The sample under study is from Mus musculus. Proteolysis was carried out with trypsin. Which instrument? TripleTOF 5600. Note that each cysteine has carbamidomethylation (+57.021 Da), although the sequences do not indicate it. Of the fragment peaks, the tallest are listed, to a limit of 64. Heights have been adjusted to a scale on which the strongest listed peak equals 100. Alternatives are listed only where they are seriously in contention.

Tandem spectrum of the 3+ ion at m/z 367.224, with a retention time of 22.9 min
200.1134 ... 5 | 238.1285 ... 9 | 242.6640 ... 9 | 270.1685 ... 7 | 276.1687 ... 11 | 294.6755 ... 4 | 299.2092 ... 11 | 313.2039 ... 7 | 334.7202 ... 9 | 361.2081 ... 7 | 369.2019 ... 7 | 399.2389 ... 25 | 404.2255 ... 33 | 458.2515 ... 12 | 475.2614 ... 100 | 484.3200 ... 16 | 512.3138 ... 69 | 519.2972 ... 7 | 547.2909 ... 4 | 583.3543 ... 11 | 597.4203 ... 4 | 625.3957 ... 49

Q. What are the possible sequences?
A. IRELIAQTR - 0.99

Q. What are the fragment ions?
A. y2 at 276.17; y3 at 404.23; y4 at 475.26; y5 2+ at 294.68; b3 at 399.24; b4 at 512.31; b5 at 625.40; b5 2+ at 313.20; a4 at 484.32

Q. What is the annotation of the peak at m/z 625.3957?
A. The ion observed at m/z 625.3957 is b5. It represents the first 5 residues (IRELI), charge 1+.

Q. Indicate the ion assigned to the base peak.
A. The peak at m/z 475.2614 is y4: the last 4 residues (AQTR), charge 1+.